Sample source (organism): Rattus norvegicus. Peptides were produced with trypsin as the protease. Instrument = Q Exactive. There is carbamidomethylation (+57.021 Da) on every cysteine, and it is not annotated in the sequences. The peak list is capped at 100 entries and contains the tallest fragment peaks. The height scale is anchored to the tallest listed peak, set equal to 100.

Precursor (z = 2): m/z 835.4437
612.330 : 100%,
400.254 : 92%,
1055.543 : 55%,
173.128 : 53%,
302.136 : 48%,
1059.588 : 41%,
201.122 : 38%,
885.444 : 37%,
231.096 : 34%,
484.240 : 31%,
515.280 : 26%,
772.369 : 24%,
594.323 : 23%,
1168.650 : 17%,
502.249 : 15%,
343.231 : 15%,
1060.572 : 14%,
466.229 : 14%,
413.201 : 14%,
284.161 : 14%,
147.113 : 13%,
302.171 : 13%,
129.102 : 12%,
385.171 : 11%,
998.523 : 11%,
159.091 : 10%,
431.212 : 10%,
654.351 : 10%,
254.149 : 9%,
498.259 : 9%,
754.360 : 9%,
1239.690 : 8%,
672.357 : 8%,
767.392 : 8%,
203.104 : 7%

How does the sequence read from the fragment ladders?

Converting the precursor at m/z 835.4437 (2+) to neutral mass gives 1668.873 Da.

y ladder from the C-terminus, baseline water + proton = 19.018:
y1 147.113: +128.095 = K
y3 343.231: +196.118 = maybe P + V; order not shown
y4 400.254: +57.023 = G
y5 515.280: +115.026 = tentatively D
y6 612.330: +97.050 = P
y7 772.369: +160.039 = C(+57.02)
y8 885.444: +113.075 = L/I
y9 998.523: +113.079 = L/I
y10 1055.543: +57.020 = G
Subtract the last y ion from the whole peptide (MH+): 614.34 = residues left unassigned

b series from the N-terminal end, starting value H+ (1.007):
b2 201.122: +200.115 = maybe L/I + S, or T + V; order not shown
b3 302.171: +101.049 = T
b4 431.212: +129.041 = E
b5 502.249: +71.037 = A
b7 672.357: +170.108 = maybe A + V, or G + L/I; order not shown

b 502.249 plus y 1055.543 differs from the neutral mass plus two protons by 113.10 = L/I

So far the sequence reads [200.115 Da]TEALGLLCP[115.026 Da]G[196.118 Da]K, with masses in place of the unread parts. L = Leu or Ile.

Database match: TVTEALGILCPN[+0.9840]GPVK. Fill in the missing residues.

200.115 = TV (calculated 200.116)
115.026 = N[+0.9840] (calculated 115.027)
196.118 = PV (calculated 196.121)
The whole peptide comes to 1668.876 Da, against 1668.873 measured.

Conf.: 99%
Peak annotations: {"y1-H2O+": 129.102, "y1+": 147.113, "a2+": 173.128, "b2+": 201.122, "TE-CO internal": 203.104, "TE internal": 231.096, "GPV internal": 254.149, "b3-H2O+": 284.161, "TEA internal": 302.136, "b3+": 302.171, "y3+": 343.231, "y4+": 400.254, "b4-H2O+": 413.201, "b4+": 431.212, "PN[+0.9840]GPV internal": 466.229, "b5-H2O+": 484.240, "y5-NH3+": 498.259, "b5+": 502.249, "y5+": 515.280, "y6+": 612.330, "b7-H2O+": 654.351, "b7+": 672.357, "y7+": 772.369, "y8+": 885.444, "y9+": 998.523, "y10+": 1055.543, "y11+": 1168.650, "y12+": 1239.690}